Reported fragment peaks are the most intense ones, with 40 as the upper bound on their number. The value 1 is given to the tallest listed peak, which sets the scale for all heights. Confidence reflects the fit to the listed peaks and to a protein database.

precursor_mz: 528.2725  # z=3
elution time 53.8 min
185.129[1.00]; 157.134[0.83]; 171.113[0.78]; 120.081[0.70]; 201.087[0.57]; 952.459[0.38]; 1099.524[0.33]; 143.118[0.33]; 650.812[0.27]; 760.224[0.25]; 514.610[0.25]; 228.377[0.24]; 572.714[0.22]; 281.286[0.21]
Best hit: LAVAEFSDFWNRK
Assignment confidence: 0.90
Modifications: none
Molecular formula: C74H107N19O20
Explained intensity: 77%
Cleavages seen: 3 of 12
From protein: Stalk cross-band protein StpD (stpD, A0A0H3C9Z9)
Protein positions: 219-231
Precursor neutral mass: 1581.796 Da
Order not fixed by the main ion series: L1-A2, V3-E5, S7-K13
Peak identities:
immonium F: 120.08
int. AV-CO: 143.12
a2: 157.13
int. AV: 171.11
b2: 185.13
int. AE: 201.09
y7: 952.46
y8: 1099.52

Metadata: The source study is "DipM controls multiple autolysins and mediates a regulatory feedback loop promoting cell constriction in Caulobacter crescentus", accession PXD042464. The sample is from Caulobacter vibrioides. Sample details: strain: NA1000 derivative; material: cells; extract: anti-FLAG co-immunoprecipitation after formaldehyde crosslinking. Proteins were subjected to digestion with trypsin. The mass spectrometer used was Q Exactive Plus, with HCD as the fragmentation method.